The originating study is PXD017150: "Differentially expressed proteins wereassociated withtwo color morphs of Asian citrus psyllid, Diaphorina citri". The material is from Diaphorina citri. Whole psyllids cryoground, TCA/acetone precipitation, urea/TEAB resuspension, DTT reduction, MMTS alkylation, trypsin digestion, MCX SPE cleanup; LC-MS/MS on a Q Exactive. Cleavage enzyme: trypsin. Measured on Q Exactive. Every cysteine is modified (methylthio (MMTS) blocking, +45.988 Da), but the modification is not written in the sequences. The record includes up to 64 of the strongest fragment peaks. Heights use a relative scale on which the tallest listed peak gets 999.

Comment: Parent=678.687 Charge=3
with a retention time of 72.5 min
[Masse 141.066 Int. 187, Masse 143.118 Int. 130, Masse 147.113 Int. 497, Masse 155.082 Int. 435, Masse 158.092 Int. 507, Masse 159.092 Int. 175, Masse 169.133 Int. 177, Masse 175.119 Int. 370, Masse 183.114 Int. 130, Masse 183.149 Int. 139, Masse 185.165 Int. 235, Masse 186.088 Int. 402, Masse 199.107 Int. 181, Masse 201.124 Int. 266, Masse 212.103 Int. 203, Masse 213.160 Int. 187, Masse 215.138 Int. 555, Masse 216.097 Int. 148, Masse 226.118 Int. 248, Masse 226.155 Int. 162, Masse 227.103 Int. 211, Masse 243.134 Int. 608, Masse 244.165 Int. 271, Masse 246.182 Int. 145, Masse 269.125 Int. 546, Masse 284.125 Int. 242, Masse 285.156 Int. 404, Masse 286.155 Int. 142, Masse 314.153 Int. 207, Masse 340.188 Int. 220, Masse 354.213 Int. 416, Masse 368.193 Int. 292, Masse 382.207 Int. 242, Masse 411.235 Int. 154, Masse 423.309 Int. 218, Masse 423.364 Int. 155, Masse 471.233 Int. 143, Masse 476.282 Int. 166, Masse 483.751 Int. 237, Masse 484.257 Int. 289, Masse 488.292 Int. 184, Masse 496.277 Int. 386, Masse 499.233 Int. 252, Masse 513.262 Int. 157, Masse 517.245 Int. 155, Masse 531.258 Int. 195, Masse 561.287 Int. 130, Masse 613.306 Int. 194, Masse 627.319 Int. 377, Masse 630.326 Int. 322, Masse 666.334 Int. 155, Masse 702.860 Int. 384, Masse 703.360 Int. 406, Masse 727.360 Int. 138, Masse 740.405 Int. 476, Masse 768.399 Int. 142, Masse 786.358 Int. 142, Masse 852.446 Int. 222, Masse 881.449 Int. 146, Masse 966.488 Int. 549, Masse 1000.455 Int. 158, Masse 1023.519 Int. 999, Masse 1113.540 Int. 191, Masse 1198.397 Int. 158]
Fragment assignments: 147.113 y1; 246.182 y2; 496.277 y4; 627.319 y5; 740.405 y6; 966.488 y8; 483.751 y8^2; 1023.519 y9; 702.860 y14^2; 186.088 b2; 285.156 b3; 517.245 b5; 630.326 b6; 368.193 b4-H2O; 499.233 b5-H2O; 613.306 b6-NH3; 158.092 a2; 212.103 int(PGG); 269.125 int(PGGG); 284.125 int(GPE); 340.188 int(PEL); 382.207 int(PGGGI); 484.257 y8^2+i; 703.360 y14^2+i
Best match: NAVTMLPGGGIGPELMSYVK
Match confidence: 0.99
Runners-up: none in contention
Molecular formula: C90H148N22O27S2
Backbone bonds with an ion: 11 of 19
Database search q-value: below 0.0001
Species: Diaphorina citri